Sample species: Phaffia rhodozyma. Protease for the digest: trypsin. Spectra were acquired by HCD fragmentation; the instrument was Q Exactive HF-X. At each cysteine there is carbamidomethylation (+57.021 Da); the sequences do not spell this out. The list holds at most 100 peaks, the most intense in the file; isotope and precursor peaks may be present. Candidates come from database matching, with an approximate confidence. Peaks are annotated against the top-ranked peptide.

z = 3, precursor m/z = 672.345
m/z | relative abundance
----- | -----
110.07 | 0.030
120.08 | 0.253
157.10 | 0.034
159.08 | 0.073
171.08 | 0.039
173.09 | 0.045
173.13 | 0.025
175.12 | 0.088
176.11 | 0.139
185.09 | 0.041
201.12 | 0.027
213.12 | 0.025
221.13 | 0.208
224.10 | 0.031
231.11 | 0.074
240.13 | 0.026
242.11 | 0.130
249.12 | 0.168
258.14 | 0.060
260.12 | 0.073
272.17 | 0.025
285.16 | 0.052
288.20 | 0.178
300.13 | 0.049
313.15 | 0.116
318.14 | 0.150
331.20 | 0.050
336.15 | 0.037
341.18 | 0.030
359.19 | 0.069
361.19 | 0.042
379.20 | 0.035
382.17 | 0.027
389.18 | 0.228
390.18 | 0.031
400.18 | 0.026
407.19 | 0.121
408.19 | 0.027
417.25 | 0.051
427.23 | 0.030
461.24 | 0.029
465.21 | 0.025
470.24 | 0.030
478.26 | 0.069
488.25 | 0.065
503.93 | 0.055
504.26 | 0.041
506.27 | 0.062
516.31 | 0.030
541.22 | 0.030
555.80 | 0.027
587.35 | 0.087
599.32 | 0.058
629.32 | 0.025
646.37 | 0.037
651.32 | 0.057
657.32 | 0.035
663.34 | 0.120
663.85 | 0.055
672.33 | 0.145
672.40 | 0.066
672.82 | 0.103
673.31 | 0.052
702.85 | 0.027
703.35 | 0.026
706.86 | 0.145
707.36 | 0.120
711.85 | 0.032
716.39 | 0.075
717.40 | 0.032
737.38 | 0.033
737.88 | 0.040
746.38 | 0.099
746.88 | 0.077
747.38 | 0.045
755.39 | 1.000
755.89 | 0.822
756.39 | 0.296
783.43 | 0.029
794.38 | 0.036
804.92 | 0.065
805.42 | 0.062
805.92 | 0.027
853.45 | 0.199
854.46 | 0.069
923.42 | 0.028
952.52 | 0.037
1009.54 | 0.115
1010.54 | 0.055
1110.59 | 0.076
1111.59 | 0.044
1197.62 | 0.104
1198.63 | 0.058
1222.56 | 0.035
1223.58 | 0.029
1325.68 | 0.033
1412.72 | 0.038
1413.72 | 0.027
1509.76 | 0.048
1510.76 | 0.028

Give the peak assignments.
175.12 y1 +R, 288.20 y2 +L, 417.25 y3 +E, 516.31 y4 +V, 587.35 y5 +A, 716.39 y6 +E, 853.45 y7 +H, 427.23 y7^2, 952.52 y8 +V, 1009.54 y9 +G, 1110.59 y10 +T, 555.80 y10^2, 1197.62 y11 +S, 599.32 y11^2, 1325.68 y13 +GA, 663.34 y13^2, 1412.72 y14 +S, 706.86 y14^2, 1509.76 y15 +P, 755.39 y15^2, 804.92 y16^2 +V, 249.12 b2 +FT, 336.15 b3 +S, 407.19 b4 +A, 506.27 b5 +V, 746.38 y15-H2O^2, 231.11 b2-H2O, 318.14 b3-H2O, 389.18 b4-H2O, 488.25 b5-H2O, 221.13 a2, 379.20 a4, 478.26 a5, 157.10 int(GV), 159.08 int(SA), 185.09 int(PS), 224.10 int(PSG-H2O), 240.13 int(SAV-H2O), 242.11 int(PSG), 258.14 int(SAV), 260.12 int(TSA), 313.15 int(PSGA), 341.18 int(VPSG), 359.19 int(TSAV), 400.18 int(PSGAS), 110.07 imm. H, 120.08 imm. F, 390.18 b4-H2O 13C, 408.19 b4 13C, 663.85 y13^2 13C, 707.36 y14^2 13C, 717.40 y6 13C, 746.88 y15-H2O^2 13C, 747.38 y15-H2O^2 13C2, 755.89 y15^2 13C, 756.39 y15^2 13C2, 805.42 y16^2 13C, 805.92 y16^2 13C2, 854.46 y7 13C, 1010.54 y9 13C, 1111.59 y10 13C, 1198.63 y11 13C, 1413.72 y14 13C, 1510.76 y15 13C

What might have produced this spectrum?
  FTSAVPSGASTGVHEAVELR | 0.99

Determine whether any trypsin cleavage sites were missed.
No site was missed.